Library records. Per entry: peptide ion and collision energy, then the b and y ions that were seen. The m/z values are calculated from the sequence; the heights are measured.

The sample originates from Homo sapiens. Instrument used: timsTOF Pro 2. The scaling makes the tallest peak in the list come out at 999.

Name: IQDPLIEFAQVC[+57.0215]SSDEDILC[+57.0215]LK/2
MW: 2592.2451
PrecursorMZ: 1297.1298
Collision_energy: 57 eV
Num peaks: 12
420.2275 514 y3
454.2296 491 b4
533.3116 538 y4
567.3137 349 b5
646.3956 514 y5
680.3978 999 b6
809.4404 384 b7
956.5088 349 b8
1005.4921 290 y8
1092.5242 443 y9
1339.5868 438 y11
1438.6553 573 y12

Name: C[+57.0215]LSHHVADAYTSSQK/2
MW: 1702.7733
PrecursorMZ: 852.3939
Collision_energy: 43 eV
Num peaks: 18
361.1540 630 b3
362.2034 999 y3
449.2354 697 y4
498.2129 705 b4
550.2831 974 y5
635.2719 881 b5
713.3464 604 y6
734.3403 688 b6
784.3835 554 y7
805.3774 604 b7
899.4105 353 y8
920.4043 949 b8
970.4476 764 y9
991.4414 437 b9
1069.5160 663 y10
1206.5750 294 y11
1255.5525 395 b11
1342.5845 512 b12

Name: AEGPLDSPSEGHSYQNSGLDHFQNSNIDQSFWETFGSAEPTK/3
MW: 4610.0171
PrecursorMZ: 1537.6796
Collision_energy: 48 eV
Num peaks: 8
583.2722 999 b6
589.2596 353 b12++
670.3043 213 b7
689.3464 610 y7
937.4625 492 y9
1227.5333 595 b23++
1528.6865 397 y27++
1555.6659 287 b15

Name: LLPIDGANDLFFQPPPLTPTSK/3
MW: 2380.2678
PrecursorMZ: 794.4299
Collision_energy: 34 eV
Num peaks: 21
324.2282 182 b3
335.1925 585 y3
372.2185 787 y7++
420.7449 418 y8++
432.2453 911 y4
437.3122 299 b4
469.2713 999 y9++
533.2930 580 y5
609.3607 236 b6
646.3770 414 y6
680.3978 278 b7
743.4298 427 y7
840.4825 439 y8
909.4677 381 b9
937.5353 812 y9
1022.5517 361 b10
1078.0571 547 y20++
1169.6201 365 b11
1212.6624 361 y11
1316.6885 211 b12
1444.7471 282 b13

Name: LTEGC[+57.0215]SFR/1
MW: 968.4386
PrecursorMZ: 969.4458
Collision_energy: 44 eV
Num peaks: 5
322.1874 999 y2
401.2031 601 b4
409.2194 847 y3
626.2715 677 y5
795.3342 93 b7

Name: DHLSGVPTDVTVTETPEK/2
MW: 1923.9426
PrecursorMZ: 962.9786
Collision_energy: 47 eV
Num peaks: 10
253.0931 664 b2
366.1772 408 b3
453.2092 513 b4
474.2558 999 y4
510.2307 549 b5
609.2991 471 b6
1122.5426 555 b11
1219.6052 246 y11
1316.6580 356 y12
1415.7264 141 y13

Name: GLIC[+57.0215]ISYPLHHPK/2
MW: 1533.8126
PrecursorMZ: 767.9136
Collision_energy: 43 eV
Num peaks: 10
284.1969 999 b3
381.2245 261 y3
444.2275 124 b4
557.3116 790 b5
631.3674 666 y5
644.3436 418 b6
728.4202 568 y6
891.4835 353 y7
978.5156 856 y8
1091.5996 673 y9

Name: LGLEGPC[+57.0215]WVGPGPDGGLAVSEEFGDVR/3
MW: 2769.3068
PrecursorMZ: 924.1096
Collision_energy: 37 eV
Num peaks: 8
389.2143 548 y3
413.2395 781 b4
722.3468 644 y6
879.9183 967 y18++
938.4214 781 y8
1037.4899 999 y9
1179.5446 774 y23++
1278.6324 612 y12

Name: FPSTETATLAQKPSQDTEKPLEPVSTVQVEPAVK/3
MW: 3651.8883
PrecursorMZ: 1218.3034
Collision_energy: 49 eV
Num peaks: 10
414.2711 500 y4
543.3137 695 y5
562.2507 999 b5
966.9629 817 b18++
976.0410 675 y18++
1019.5044 567 b10
1031.0104 500 b19++
1200.6001 803 b22++
1253.7100 459 y12
1592.8894 547 y15

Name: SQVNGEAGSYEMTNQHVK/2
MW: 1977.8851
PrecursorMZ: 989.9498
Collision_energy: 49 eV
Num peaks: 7
486.2307 999 b5
511.2987 873 y4
615.2733 902 b6
986.4724 921 y8
993.4272 456 b10
1293.5892 766 y11
1364.6263 524 y12

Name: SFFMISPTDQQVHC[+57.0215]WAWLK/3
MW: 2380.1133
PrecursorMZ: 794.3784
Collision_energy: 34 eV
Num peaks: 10
382.1761 548 b3
626.3007 462 b5
678.3375 709 y10++
713.3327 381 b6
834.9012 360 y13++
863.4233 215 y6
878.4172 999 y14++
934.9592 612 y15++
1000.4795 263 y7
1099.5505 301 y8

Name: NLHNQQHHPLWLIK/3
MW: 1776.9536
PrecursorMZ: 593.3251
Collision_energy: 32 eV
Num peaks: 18
373.2809 614 y3
505.2392 760 b8++
522.3111 619 y8++
559.3602 521 y4
607.2947 341 b5
610.3076 419 b10++
703.3472 692 b11++
707.3911 453 y11++
735.3533 375 b6
759.8893 794 b12++
769.4971 999 y6
775.9206 341 y12++
816.4313 678 b13++
872.4122 214 b7
906.5560 531 y7
1009.4711 434 b8
1043.6149 341 y8
1219.6079 351 b10